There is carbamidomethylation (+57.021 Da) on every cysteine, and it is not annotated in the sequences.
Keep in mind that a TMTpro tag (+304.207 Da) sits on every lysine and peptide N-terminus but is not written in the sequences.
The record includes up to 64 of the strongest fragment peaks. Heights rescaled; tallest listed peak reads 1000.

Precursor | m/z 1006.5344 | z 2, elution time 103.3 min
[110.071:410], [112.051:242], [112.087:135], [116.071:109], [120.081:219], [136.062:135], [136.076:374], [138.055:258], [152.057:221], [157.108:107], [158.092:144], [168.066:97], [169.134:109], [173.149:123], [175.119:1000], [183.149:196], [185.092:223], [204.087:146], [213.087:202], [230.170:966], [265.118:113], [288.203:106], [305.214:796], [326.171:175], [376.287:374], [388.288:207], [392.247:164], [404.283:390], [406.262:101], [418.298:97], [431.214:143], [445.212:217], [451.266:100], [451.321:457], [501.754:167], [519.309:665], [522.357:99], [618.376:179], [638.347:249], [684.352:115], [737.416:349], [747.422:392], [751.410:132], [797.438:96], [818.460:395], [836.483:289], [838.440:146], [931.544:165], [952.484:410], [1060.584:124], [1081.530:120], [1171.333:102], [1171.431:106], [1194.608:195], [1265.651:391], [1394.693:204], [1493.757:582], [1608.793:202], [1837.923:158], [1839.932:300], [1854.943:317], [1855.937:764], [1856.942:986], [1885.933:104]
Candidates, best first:
* VDVEALENSAGATYIR | confident
Mods: only the fixed ones | Formula: C81[13C]7H143N21[15N]2O30 | Error: -0.2 ppm | Cleavages seen: 12 of 15 | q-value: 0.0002 | From protein: Signal recognition particle subunit SRP72 (SRP72, O76094) | Taxon: Homo sapiens | Neutral mass: 2011.054 Da
Annotated peaks: imm R-NH3 112.087; imm Y 136.076; y1-H2O 157.108; y1-NH3 158.092; y1 175.119; internal-TY 265.118; y2 288.203; whole tag 305.214; a1 376.287; b1 404.283; y3 451.266; b2 519.309; b3 618.376; b4 747.422; y7 751.410; b5 818.460; y8 838.440; b6 931.544; y9 952.484; b7 1060.584; y10 1081.530; y11 1194.608; y12 1265.651; y13 1394.693; y14 1493.757; y15 1608.793

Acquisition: Material from Homo sapiens was analysed. Protease used: trypsin. Instrument: Orbitrap Exploris 480; fragmentation: HCD.